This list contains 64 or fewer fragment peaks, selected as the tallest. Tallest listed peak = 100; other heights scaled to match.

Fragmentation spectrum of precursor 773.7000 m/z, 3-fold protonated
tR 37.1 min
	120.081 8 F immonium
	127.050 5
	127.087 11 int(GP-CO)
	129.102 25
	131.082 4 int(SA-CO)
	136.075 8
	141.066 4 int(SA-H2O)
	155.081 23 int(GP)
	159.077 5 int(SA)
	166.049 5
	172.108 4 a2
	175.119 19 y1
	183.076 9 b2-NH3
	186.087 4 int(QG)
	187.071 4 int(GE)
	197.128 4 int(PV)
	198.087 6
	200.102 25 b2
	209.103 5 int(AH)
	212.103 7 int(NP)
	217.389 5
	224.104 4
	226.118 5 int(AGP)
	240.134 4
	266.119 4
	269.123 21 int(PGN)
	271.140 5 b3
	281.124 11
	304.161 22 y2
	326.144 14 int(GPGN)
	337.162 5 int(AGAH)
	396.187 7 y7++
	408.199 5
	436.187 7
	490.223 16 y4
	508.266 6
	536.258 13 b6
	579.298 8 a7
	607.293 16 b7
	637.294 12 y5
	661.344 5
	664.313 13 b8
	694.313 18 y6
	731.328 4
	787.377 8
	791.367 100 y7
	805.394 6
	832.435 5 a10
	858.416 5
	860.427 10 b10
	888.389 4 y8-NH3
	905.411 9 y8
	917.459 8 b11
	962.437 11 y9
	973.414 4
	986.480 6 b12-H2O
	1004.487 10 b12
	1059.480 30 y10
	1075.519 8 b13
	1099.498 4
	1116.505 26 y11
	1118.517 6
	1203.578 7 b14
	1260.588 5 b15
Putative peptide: AQAGAHAGPVGSAQGPGNPGFGEER (very strong, 99%)
Formula: C97H147N33O34
Calculated mass: 2318.0788 Da
Error: -0.3 ppm
Explained intensity: 80%
Backbone bonds with an ion: 19 of 24
Precursor neutral mass: 2318.078 Da
Order not shown by the fragments: A1-Q2, G4-H6, P9-V10, G22-E23

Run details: Conditions of this sample: material: conidial surface peptides (trypsin shaving); medium: potato dextrose agar. Peptides were produced with trypsin as the protease. Note that the instrument was Q Exactive HF.